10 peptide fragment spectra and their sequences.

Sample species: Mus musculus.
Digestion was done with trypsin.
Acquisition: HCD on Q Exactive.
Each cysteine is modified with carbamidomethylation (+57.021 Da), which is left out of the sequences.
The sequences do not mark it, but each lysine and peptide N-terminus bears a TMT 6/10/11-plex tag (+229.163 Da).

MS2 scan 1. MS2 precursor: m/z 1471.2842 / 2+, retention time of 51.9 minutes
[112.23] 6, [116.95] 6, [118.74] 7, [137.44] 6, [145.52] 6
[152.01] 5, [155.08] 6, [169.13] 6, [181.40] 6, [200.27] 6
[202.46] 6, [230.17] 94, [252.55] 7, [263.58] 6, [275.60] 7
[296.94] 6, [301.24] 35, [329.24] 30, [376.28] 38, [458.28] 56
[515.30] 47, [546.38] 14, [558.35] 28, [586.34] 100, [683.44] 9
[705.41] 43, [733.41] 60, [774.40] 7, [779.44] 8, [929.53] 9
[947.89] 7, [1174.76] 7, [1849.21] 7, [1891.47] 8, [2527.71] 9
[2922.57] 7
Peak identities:
376.28  y1 +K
546.38  y3 +AV
683.44  y4 +H
329.24  b1 +V
458.28  b2 +E
515.30  b3 +G
586.34  b4 +A
733.41  b5 +F
929.53  b7 +PV
301.24  a1
558.35  a4
705.41  a5
155.08  int. PG
230.17  intact tag
Peptide: VEGAFPVTM[+15.9949]LPGDGVGPELM[+15.9949]HAVK (prob. 90%)
PTMs: oxidation on M9 and oxidation on M20
Calculated mass: 2940.5495 Da
Bonds covered: 9 of 23
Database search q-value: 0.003
Observed mass: 2940.554 Da

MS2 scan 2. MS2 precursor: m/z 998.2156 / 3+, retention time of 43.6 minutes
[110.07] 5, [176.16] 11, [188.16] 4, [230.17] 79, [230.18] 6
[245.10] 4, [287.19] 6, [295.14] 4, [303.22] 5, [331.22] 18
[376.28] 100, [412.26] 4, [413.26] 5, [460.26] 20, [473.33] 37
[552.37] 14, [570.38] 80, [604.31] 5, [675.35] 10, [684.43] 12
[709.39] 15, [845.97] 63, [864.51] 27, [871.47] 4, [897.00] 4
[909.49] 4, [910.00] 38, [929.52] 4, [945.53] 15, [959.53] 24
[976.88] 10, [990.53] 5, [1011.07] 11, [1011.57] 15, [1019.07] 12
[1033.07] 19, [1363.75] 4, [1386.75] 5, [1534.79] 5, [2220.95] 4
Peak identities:
376.28  y1 +K
473.33  y2 +P
570.38  y3 +P
684.43  y4 +N
331.22  b1 +T
460.26  b2 +E
604.31  b4 +SG
675.35  b5 +A
990.53  b8 +TLT
845.97  b12^2+
910.00  b13^2+ +Q
959.53  b14^2+ +V
1033.07  b15^2+ +F
552.37  y3-H2O
864.51  y6-CH4SO
871.47  b7-H2O
303.22  a1
976.88  prec-CH4SO^3+
245.10  int. PM[+15.9949]
230.17  intact tag
Peptide: TESGATLTVKEDQVFPM[+15.9949]NPPK (prob. 99%)
PTMs: oxidation on M17
Calculated mass: 2991.6196 Da
Bonds covered: 13 of 20
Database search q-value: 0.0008
Observed mass: 2991.625 Da

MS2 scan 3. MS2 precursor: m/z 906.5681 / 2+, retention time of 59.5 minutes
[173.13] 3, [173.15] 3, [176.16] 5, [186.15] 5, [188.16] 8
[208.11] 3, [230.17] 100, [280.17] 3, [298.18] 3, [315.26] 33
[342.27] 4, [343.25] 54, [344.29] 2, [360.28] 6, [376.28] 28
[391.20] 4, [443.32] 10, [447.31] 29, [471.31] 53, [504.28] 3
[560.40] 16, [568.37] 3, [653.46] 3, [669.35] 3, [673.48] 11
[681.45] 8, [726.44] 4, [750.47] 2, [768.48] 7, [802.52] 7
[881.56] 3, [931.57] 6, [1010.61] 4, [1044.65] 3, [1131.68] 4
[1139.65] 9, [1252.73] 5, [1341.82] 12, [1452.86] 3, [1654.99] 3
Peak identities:
376.28  y1 +K
447.31  y2 +A
560.40  y3 +L
673.48  y4 +L
802.52  y5 +E
931.57  y6 +E
1044.65  y7 +L
1131.68  y8 +S
1341.82  y10 +PL
343.25  b1 +I
471.31  b2 +Q
568.37  b3 +P
681.45  b4 +L
768.48  b5 +S
881.56  b6 +L
1010.61  b7 +E
1139.65  b8 +E
1252.73  b9 +L
1452.86  y11-NH3
726.44  y11-H2O^2+
750.47  b5-H2O
315.26  a1
443.32  a2
653.46  a4
280.17  int. PLS-H2O
298.18  int. PLS
669.35  int. PLSLEE
230.17  intact tag
Peptide: IQPLSLEELLAK (prob. 99%)
PTMs: only the fixed ones
Calculated mass: 1811.1174 Da
Bonds covered: 11 of 11
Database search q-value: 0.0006
Observed mass: 1811.122 Da

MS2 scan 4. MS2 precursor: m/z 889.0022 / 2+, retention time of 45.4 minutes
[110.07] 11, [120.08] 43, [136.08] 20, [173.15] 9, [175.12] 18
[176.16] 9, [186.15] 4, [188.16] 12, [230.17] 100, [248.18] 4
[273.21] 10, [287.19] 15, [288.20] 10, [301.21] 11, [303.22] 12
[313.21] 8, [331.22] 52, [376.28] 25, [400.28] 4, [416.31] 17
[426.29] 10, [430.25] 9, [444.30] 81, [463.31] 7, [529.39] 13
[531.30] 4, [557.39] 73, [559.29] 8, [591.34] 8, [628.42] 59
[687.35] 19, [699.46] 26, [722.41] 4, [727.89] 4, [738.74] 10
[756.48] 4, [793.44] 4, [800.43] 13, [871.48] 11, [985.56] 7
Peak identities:
376.28  y1 +K
722.41  y4 +TNM
793.44  y5 +A
301.21  b1 +A
430.25  b2 +E
559.29  b3 +E
687.35  b4 +Q
800.43  b5 +L
871.48  b6 +A
273.21  a1
531.30  a3
230.17  intact tag
Peptide: AEEQLALATNMK (prob. 99%)
PTMs: only the fixed ones
Calculated mass: 1775.9857 Da
Bonds covered: 9 of 11
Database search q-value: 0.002
Observed mass: 1775.990 Da

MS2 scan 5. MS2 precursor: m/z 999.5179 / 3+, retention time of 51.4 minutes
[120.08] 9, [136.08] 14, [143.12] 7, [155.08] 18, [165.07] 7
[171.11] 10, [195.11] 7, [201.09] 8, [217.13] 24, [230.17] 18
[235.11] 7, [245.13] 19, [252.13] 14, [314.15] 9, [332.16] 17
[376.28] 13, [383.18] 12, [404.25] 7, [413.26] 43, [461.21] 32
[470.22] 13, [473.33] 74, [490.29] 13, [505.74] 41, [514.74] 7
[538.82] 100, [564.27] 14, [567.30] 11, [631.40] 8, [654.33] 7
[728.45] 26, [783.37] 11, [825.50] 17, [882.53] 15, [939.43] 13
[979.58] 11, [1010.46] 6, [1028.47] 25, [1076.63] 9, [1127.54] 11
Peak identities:
376.28  y1 +K
473.33  y2 +P
631.40  y4 +GT
728.45  y5 +P
825.50  y6 +P
413.26  y6^2+
882.53  y7 +G
979.58  y8 +P
490.29  y8^2+
1076.63  y9 +P
538.82  y9^2+
567.30  b3 +SSY
654.33  b4 +S
783.37  b5 +E
1028.47  b8 +SSA
1127.54  b9 +V
404.25  y6-H2O^2+
939.43  b7-H2O
1010.46  b8-H2O
143.12  int. AV-CO
155.08  int. PG
171.11  int. AV
195.11  int. PP
201.09  int. AE
217.13  int. PF-CO
235.11  int. FS
245.13  int. PF
252.13  int. PPG
314.15  int. PFS-H2O
332.16  int. PFS
120.08  immonium F
136.08  immonium Y
230.17  intact tag
Peptide: SSYSESSAVVAEYPFSPPGPPGTPK (prob. 99%)
PTMs: only the fixed ones
Calculated mass: 2995.5221 Da
Bonds covered: 13 of 24
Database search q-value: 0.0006
Observed mass: 2995.532 Da

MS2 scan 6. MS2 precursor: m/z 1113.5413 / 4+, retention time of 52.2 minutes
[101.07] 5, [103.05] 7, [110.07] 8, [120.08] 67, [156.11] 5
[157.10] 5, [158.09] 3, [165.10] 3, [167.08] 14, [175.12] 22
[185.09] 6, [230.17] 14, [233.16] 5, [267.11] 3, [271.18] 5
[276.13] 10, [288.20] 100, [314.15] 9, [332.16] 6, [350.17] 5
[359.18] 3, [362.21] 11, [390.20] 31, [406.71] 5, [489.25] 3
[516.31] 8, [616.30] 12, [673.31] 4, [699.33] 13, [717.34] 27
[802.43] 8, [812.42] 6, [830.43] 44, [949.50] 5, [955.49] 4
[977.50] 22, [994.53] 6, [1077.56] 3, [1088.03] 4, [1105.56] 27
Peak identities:
175.12  y1 +R
288.20  y2 +I
516.31  y4 +ID
390.20  b1 +C
616.30  b3 +PE
717.34  b4 +T
830.43  b5 +L
977.50  b6 +F
1105.56  b7 +Q
158.09  y1-NH3
271.18  y2-NH3
699.33  b4-H2O
812.42  b5-H2O
362.21  a1
802.43  a5
949.50  a6
1077.56  a7
157.10  int. PS-CO
167.08  int. PS-H2O
185.09  int. PS
267.11  int. HE
276.13  int. FQ
314.15  int. PSF-H2O
332.16  int. PSF
101.07  immonium Q
110.07  immonium H
120.08  immonium F
230.17  intact tag
Peptide: CPETLFQPSFIGM[+15.9949]ESAGIHETTYNSIM[+15.9949]KCDIDIR (prob. 90%)
PTMs: oxidation on M13 and oxidation on M27
Calculated mass: 4450.1359 Da
Bonds covered: 9 of 33
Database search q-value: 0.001
Observed mass: 4450.136 Da

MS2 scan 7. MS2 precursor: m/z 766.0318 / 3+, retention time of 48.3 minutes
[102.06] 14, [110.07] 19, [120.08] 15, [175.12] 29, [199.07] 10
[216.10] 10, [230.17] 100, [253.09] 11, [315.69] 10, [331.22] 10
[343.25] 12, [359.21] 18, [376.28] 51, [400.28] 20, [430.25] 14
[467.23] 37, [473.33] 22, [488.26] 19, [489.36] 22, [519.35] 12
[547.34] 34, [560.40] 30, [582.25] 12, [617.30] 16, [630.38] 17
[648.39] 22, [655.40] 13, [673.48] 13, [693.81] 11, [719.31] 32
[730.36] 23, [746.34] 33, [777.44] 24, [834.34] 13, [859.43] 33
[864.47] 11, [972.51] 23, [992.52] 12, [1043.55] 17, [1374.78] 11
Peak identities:
175.12  y1 +R
467.23  y3 +YE
582.25  y4 +D
719.31  y5 +H
834.34  y6 +D
343.25  b1 +L
400.28  b2 +G
547.34  b3 +F
648.39  b4 +T
777.44  b5 +E
864.47  b6 +S
992.52  b7 +Q
630.38  b4-H2O
519.35  a3
102.06  immonium E
110.07  immonium H
120.08  immonium F
230.17  intact tag
Peptide: LGFTESQIDEIDHDYER (prob. 90%)
PTMs: only the fixed ones
Calculated mass: 2295.0858 Da
Bonds covered: 12 of 16
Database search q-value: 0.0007
Observed mass: 2295.074 Da
Likely interfering peptide: EEEELIALK (2+), giving y1 376.28, b2 488.26, y2 489.36, y3 560.40, b3 617.30, y4 673.48, b4 746.34, b5 859.43, b6 972.51, b7 1043.55

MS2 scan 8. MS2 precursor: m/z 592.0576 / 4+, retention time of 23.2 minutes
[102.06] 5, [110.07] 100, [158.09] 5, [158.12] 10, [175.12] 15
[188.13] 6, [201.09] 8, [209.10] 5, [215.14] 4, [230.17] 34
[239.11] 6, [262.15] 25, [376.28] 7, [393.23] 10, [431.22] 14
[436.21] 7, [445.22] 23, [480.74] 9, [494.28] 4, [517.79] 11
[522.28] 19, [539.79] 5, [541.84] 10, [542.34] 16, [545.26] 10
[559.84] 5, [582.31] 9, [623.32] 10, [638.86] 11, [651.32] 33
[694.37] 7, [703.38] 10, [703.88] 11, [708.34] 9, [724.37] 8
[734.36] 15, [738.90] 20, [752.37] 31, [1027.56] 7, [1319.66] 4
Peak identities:
175.12  y1 +R
262.15  y2 +S
517.79  y7^2+
582.31  y8^2+ +E
638.86  y9^2+ +L
703.38  y10^2+ +E
738.90  y11^2+ +A
393.23  b1 +Y
522.28  b2 +E
651.32  b3 +E
752.37  b4 +T
445.22  b5^2+ +H
480.74  b6^2+ +A
545.26  b7^2+ +E
158.09  y1-NH3
694.37  y10-H2O^2+
734.36  b4-H2O
436.21  b5-H2O^2+
494.28  a2
623.32  a3
724.37  a4
201.09  int. AE
209.10  int. HA
239.11  int. TH
102.06  immonium E
110.07  immonium H
230.17  intact tag
703.88  y10^2+ 13C
Peptide: YEETHAELEASQKESR (prob. 99%)
PTMs: only the fixed ones
Calculated mass: 2364.1963 Da
Bonds covered: 11 of 15
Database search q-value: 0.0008
Observed mass: 2364.201 Da

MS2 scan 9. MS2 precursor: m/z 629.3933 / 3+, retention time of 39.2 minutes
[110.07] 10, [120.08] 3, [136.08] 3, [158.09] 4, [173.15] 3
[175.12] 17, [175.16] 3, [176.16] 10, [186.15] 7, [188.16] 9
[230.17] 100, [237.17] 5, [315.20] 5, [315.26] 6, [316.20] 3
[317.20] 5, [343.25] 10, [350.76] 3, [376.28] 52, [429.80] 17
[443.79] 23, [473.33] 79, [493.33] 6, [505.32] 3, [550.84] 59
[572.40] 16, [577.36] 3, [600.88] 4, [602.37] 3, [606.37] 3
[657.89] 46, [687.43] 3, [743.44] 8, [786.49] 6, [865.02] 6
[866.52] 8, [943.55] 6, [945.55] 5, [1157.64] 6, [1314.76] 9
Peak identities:
376.28  y1 +K
473.33  y2 +P
237.17  y2^2+
572.40  y3 +V
687.43  y4 +D
786.49  y5 +V
343.25  b1 +I
350.76  b2^2+ +K
443.79  b4^2+ +GE
493.33  b5^2+ +V
550.84  b6^2+ +D
1314.76  b8 +VD
657.89  b8^2+
315.26  a1
230.17  intact tag
Peptide: IKGEVDVDVPK (prob. 99%)
PTMs: only the fixed ones
Calculated mass: 1885.1493 Da
Bonds covered: 9 of 10
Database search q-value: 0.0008
Observed mass: 1885.158 Da

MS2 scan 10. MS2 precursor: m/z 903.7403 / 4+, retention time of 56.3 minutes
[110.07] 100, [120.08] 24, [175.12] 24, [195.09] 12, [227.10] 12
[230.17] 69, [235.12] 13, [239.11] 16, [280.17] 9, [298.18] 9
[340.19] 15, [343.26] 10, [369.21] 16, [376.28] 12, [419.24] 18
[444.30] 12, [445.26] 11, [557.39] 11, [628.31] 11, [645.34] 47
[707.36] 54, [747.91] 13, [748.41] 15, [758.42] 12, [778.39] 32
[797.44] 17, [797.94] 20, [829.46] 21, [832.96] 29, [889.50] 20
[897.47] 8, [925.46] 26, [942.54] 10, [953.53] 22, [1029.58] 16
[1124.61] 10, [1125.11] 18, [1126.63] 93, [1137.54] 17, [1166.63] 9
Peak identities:
175.12  y1 +R
419.24  y3 +LM
645.34  y5 +PE
758.42  y6 +I
829.46  y7 +A
942.54  y8 +L
1029.58  y9 +S
1126.63  y10 +P
445.26  b2 +TN
707.36  b4 +FD
778.39  b5 +A
925.46  b6 +F
1137.54  b8 +PD
747.91  b9^2+ +K
797.44  b10^2+ +V
832.96  b11^2+ +A
889.50  b12^2+ +I
953.53  b13^2+ +Q
1124.61  b16^2+ +LND
628.31  y5-NH3
1166.63  b17-NH3^2+
897.47  a6
227.10  int. PE
235.12  int. HP
239.11  int. TH
280.17  int. PSL-H2O
298.18  int. PSL
340.19  int. IPE
369.21  int. PSLA
110.07  immonium H
120.08  immonium F
230.17  intact tag
748.41  b9^2+ 13C
797.94  b10^2+ 13C
1125.11  b16^2+ 13C
Peptide: TNFDAFPDKVAIQLNDTHPSLAIPELMR (prob. 99%)
PTMs: only the fixed ones
Calculated mass: 3610.9223 Da
Bonds covered: 19 of 27
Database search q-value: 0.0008
Observed mass: 3610.932 Da